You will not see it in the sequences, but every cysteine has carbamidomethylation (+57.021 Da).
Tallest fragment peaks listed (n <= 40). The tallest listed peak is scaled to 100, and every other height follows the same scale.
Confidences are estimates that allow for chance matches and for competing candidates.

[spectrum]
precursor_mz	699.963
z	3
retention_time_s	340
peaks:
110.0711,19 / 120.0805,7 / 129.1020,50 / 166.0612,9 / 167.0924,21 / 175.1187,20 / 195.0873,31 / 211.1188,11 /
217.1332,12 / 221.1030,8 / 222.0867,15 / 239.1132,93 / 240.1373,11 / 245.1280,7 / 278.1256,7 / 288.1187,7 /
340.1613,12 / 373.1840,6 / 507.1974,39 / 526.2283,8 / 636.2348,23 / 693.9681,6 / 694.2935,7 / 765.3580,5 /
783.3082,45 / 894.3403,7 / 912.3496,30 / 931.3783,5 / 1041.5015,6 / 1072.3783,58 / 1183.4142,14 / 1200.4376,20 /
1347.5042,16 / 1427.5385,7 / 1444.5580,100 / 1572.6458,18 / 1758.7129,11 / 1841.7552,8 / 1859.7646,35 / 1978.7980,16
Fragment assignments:
110.07  imm H
120.08  imm F
175.12  y1
211.12  a2
217.13  PF-28 internal
221.10  b2-18
239.11  b2
245.13  PF internal
288.12  TGE internal
340.16  b3
373.18  PFQ internal
507.20  y4
526.23  b5
636.23  y5
783.31  y6
894.34  y7-18
912.35  y7
1072.38  y8
1183.41  y9-17
1200.44  y9
1347.50  y10
1427.54  y11-17
1444.56  y11
1572.65  y12
1758.71  y14
1841.76  y15-18
1859.76  y15
1978.80  y16-18
Potential peptides:
1. THTGEKPFQCEFEGCDR | 99%
Formula: C87H128N26O31S2
Calculated mass: 2096.8680 Da
Matched intensity: 79%
Bonds covered: 12 of 16
Measured neutral mass: 2096.867 Da
Residues whose order the peaks leave open: T1-H2, G4-E5, G14-D16

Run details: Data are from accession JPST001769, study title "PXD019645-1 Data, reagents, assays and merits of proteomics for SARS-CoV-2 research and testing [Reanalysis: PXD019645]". Proteins were subjected to digestion with trypsin. MS instrument: Orbitrap Fusion Lumos.